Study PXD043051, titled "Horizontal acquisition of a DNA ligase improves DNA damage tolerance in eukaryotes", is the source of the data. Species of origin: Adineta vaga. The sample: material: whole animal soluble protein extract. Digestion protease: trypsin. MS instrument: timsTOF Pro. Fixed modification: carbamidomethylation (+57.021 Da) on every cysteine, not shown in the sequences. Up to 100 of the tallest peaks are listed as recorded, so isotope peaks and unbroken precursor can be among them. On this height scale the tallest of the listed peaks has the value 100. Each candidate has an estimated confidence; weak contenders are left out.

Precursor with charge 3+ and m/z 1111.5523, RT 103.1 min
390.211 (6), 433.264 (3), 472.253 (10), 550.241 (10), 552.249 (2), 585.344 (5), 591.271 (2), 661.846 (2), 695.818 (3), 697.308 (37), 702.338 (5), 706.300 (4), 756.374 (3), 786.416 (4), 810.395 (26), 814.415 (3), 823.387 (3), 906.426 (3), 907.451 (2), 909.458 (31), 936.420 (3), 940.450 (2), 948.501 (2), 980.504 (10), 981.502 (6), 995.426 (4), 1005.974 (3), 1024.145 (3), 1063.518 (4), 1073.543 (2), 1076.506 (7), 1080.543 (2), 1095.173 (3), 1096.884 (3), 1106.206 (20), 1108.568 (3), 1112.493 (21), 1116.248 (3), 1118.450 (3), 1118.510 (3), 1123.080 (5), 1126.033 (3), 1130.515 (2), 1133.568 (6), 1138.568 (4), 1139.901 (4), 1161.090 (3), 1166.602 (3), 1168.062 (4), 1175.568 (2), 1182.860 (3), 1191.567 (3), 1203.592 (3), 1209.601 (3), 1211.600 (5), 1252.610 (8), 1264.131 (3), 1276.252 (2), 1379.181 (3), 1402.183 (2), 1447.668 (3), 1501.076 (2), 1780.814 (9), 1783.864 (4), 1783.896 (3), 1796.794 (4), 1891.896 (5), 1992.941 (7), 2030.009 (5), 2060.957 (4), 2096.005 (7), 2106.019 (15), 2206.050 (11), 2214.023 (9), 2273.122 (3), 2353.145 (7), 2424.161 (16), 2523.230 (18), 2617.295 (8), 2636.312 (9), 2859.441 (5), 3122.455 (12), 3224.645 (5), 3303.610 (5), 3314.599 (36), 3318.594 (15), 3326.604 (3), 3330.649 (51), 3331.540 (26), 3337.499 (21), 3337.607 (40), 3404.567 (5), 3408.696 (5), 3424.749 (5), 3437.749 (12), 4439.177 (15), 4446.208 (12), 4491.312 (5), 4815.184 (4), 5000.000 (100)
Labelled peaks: 390.211 y3; 550.241 y4; 697.308 y5; 810.395 y6; 909.458 y7; 980.504 y8; 1108.568 y9; 1209.601 y10; 661.846 y11²⁺; 702.338 b11²⁺; 1796.794 b14; 1005.974 b16²⁺; 2353.145 b19; 2424.161 b20; 2523.230 b21; 2636.312 b22; 1891.896 b15-H2O; 1992.941 b16-H2O; 2106.019 b17-H2O; 1168.062 b19-H2O²⁺; 1203.592 b20-H2O²⁺; 981.502 y8+i
Sequence: EEWKLDTLCDLYETLTITQAVIFCNTR
Reliability: strong
Not ruled out: n/a
Modifications: only the fixed ones
Calculated mass: 3331.6105 Da
Matched intensity: 26%
Backbone bonds with an ion: 11 of 26
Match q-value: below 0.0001
Residues whose order the peaks leave open: E1-L11, Y12-T14, L15-T16, N25-R27